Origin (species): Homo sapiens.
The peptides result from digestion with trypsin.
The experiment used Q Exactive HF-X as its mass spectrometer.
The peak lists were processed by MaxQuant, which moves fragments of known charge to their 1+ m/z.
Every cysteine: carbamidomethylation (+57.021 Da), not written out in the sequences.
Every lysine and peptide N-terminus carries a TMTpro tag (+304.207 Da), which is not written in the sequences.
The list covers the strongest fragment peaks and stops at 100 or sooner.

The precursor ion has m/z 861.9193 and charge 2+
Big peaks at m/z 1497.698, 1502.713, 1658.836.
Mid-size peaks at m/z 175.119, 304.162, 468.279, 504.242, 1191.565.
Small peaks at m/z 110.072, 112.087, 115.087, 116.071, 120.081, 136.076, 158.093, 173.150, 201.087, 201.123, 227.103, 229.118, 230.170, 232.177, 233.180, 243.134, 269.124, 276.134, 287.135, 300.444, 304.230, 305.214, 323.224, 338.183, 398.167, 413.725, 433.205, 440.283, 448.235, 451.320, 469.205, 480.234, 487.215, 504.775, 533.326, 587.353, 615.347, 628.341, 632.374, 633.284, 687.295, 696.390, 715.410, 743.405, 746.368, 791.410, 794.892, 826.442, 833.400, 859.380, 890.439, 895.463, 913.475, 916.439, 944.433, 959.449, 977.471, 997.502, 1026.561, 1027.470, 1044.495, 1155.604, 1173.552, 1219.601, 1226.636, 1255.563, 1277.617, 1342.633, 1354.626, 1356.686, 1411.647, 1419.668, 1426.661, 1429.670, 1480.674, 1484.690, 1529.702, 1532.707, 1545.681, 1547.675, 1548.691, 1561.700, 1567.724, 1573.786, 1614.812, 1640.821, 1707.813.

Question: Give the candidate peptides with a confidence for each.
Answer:
- YFQM[Oxidation]SLEAEER - 99%

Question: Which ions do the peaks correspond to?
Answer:
- 175.12: y1
- 304.16: y2
- 468.28: b1
- 1191.57: y10-CH4SO
- 504.24: y4
- 440.28: a1
- 743.41: b3
- 615.35: b2
- 833.40: y7
- 916.44: y8-CH4SO
- 587.35: a2
- 746.37: y6
- 305.21: tag ion
- 1044.50: y9-CH4SO
- 136.08: imm Y
- 158.09: y1-NH3
- 715.41: a3
- 1155.60: b7-CH4SO
- 826.44: b4-CH4SO
- 890.44: b4
- 913.48: b5-CH4SO
- 1226.64: b8-CH4SO
- 287.14: y2-NH3
- 112.09: imm R-NH3
- 633.28: y5
- 1419.67: b9
- 1026.56: b6-CH4SO
- 487.22: y4-NH3
- 120.08: imm F
- 977.47: b5
- 1219.60: b7
- 433.21: y3
- 1255.56: y10

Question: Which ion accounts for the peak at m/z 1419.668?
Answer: The peak at m/z 1419.668 belongs to b9, i.e. the first 9 residues (YFQMSLEAE), charge 1+.